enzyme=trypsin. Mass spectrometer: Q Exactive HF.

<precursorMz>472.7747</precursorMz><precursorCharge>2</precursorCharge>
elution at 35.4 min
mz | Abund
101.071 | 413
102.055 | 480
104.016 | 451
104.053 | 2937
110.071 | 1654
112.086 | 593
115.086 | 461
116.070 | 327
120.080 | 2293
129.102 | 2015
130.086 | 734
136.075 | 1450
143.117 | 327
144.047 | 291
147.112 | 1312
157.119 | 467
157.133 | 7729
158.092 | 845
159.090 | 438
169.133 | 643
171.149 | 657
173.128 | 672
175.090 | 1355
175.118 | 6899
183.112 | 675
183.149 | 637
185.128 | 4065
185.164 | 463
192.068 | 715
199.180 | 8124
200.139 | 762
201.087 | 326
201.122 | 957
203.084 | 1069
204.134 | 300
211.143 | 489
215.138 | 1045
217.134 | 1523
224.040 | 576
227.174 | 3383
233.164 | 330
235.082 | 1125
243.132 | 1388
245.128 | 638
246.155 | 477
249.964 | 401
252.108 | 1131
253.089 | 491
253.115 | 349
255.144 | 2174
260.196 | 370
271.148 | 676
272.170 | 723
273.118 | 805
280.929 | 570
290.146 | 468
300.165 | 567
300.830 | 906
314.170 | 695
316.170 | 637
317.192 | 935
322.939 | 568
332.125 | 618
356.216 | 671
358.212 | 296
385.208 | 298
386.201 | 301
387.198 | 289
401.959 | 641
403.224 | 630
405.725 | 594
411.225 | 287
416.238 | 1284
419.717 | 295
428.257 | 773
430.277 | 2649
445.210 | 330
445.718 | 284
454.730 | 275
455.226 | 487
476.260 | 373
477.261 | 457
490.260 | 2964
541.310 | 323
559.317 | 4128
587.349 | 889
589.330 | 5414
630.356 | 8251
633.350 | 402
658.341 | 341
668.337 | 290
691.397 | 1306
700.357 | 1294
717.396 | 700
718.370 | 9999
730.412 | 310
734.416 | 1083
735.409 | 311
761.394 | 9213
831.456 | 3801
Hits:
- ILEVSLDR	99%
Modified residues: none
Calculated monoisotopic mass: 943.5338 Da
Precursor error: +1.1 ppm
Share of listed intensity explained: 33%
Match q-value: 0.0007
Precursor neutral mass: 943.535 Da
Ions assigned:
m/z 175.118: y1+
m/z 290.146: y2+
m/z 403.224: y3+
m/z 490.260: y4+
m/z 589.330: y5+
m/z 718.370: y6+
m/z 831.456: y7+
m/z 227.174: b2+
m/z 356.216: b3+
m/z 158.092: y1-NH3+
m/z 273.118: y2-NH3+
m/z 386.201: y3-NH3+
m/z 700.357: y6-H2O+
m/z 199.180: a2+
m/z 102.055: imm E
m/z 112.086: imm R-NH3